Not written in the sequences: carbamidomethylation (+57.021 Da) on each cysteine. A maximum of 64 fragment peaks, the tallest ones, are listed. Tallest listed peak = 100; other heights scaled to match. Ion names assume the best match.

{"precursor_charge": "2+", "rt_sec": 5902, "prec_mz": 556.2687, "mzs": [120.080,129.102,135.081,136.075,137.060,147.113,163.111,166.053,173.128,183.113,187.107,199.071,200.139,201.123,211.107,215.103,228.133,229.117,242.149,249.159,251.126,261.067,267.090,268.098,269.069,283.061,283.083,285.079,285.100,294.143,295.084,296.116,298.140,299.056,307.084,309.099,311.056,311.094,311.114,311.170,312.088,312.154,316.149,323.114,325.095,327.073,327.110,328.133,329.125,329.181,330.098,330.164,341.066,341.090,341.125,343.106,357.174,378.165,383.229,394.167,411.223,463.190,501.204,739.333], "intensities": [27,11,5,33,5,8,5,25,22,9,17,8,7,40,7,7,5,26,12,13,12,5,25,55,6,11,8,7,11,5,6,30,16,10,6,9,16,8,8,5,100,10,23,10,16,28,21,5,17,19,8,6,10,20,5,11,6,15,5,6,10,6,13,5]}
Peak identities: nothing assigned
Proposed peptides: unassigned

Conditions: This one is from Homo sapiens. Sample details: strain: hTERT ipn02.3 2lambda Schwann cell line; material: cultured Schwann cells; genotype: NF2 knockout; clone: NF2 knockout clone 3; medium: DMEM with 10% fetal bovine serum; extract: multiplexed kinase inhibitor bead (MIB) enrichment. The peptides result from digestion with trypsin. Fragment spectra were generated by HCD and measured on Q Exactive HF.